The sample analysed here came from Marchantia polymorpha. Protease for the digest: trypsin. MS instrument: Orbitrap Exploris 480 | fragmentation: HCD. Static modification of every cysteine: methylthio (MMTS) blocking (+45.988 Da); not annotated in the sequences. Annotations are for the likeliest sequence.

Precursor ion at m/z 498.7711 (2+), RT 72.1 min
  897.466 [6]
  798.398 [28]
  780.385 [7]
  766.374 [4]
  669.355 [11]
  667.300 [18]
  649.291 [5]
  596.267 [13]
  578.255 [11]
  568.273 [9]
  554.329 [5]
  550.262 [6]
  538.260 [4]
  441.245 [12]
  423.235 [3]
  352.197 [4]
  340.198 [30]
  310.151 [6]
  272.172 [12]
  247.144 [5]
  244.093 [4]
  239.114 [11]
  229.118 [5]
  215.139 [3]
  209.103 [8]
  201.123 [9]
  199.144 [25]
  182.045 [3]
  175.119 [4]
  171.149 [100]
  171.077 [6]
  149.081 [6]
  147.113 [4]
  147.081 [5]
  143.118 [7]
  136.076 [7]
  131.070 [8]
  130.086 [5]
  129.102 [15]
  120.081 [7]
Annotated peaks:
ion	m/z
a2	171.149
y3	340.198
y7	798.398
b2	199.144
y4	441.245
y6	669.355
internal-TH	239.114
internal-VE-CO	201.123
internal-HA	209.103
y7-H2O	780.385
y8	897.466
internal-THA	310.151
internal-VE	229.118
y5	554.329
internal-LTH	352.197
y4-H2O	423.235
internal-LT	215.139
Hits: {"VVEDLTHAL": 0.99}
Mods: none; Elemental formula: C44H73N11O15; Precursor mass error: -1.1 ppm; Bonds covered: 6 of 8; Neutral mass: 995.528 Da; Peptide ends: one end was not made by the enzyme